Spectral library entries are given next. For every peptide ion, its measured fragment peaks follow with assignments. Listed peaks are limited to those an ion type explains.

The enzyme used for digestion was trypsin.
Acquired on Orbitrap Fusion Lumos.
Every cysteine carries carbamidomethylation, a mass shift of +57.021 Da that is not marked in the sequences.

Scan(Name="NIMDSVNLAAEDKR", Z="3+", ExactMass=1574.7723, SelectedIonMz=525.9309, ions=[(104.053,8,"imm(M)"),(175.119,11,"y1"),(200.139,100,"a2"),(214.119,3,"internal VN"),(228.134,18,"b2"),(247.074,10,"internal MD"),(301.150,4,"y5-NH3++"),(303.213,44,"y2"),(316.095,10,"internal MDS-H2O"),(334.106,13,"internal MDS"),(416.175,5,"internal DSVN"),(418.239,5,"y3"),(547.288,8,"y4"),(618.320,39,"y5"),(642.285,4,"b6-H2O"),(660.301,4,"b6"),(689.356,73,"y6"),(802.440,26,"y7"),(899.458,11,"y8-NH3"),(916.483,64,"y8"),(1015.550,6,"y9"),(1102.585,23,"y10"),(1217.608,22,"y11"),(1330.630,9,"y12-H2O"),(1348.650,35,"y12")])
Posterior probability: 99%

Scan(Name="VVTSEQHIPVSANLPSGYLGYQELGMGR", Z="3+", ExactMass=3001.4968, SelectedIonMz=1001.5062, ions=[(136.075,12,"imm(Y)"),(171.149,19,"a2"),(175.118,8,"y1"),(199.144,13,"b2"),(405.175,9,"internal PSGY"),(420.201,12,"y4"),(533.285,17,"y5"),(662.323,10,"y6"),(753.388,11,"a7"),(781.381,37,"b7"),(790.387,13,"y7"),(894.464,66,"b8"),(953.448,15,"y8"),(1010.467,73,"y9"),(1090.584,13,"b10"),(1123.547,24,"y10"),(1286.614,12,"y11"),(1362.696,14,"b13"),(1430.671,17,"y13"),(1527.723,100,"y14")])
Posterior probability: 99%